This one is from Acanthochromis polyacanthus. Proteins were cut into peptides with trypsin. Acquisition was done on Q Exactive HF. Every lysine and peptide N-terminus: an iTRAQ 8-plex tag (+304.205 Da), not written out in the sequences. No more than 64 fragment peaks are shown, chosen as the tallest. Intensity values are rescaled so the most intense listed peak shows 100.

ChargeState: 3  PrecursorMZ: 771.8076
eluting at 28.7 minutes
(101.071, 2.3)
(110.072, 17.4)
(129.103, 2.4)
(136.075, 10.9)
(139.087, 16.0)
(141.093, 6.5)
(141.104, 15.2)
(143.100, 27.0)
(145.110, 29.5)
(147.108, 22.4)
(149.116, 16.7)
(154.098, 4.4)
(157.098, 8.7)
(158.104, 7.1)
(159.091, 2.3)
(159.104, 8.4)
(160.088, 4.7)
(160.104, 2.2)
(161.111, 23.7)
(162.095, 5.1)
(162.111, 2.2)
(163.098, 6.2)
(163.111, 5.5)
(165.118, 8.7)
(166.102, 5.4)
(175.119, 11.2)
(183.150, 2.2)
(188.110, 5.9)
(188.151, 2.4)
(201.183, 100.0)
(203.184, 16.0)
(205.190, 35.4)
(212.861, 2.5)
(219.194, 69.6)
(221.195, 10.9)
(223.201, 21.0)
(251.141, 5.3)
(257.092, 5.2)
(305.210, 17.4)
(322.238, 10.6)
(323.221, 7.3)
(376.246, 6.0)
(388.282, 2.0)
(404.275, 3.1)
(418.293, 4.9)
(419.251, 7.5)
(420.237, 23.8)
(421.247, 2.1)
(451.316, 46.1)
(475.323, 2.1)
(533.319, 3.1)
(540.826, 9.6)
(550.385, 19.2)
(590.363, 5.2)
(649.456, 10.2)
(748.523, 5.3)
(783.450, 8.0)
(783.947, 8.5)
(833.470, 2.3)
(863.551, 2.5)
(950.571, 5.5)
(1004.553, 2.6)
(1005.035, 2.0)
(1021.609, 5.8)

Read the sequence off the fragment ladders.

The precursor ion (m/z 771.8076, charge 3+) has a neutral mass of 2312.401 Da.

Reading from the C-terminal end, the y series starts at water plus a proton (19.018):
y1 451.316: +432.298 = K(+304.21)
y2 550.385: +99.069 = V
y3 649.456: +99.071 = V
y4 748.523: +99.067 = V
y5 863.551: +115.028 = D
y6 950.571: +87.020 = S
y7 1021.609: +71.038 = A
Subtracting the last y ion from MH+: 1291.80 = residues not identified by this step

Start at 1.007 (a proton) and follow the b series from the N-terminus:
b1 420.237: +419.230 = D with the terminal +304.21
b2 533.319: +113.082 = L/I

Between the cleavages of b 533.319 and y 1021.609, by the precursor mass: 759.49 = residues not identified by this step

These singly charged ions give only part of the sequence: DL{759.49}ASDVVVK. L is written for L/I.

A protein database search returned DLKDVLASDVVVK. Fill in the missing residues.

Gap 759.49 -> K[iTRAQ8plex]DVL (759.480)
The whole peptide comes to 2312.408 Da, against 2312.401 measured.

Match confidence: 99%
Fragment annotation:
ion	m/z
tag ion	305.210
b(1)+	420.237
y(1)+	451.316
b(2)+	533.319
b(4)++	540.826
y(2)+	550.385
b(5)++	590.363
y(3)+	649.456
y(4)+	748.523
b(9)++	783.450
b(9)++ isotope	783.947
y(5)+	863.551
y(6)+	950.571
y(7)+	1021.609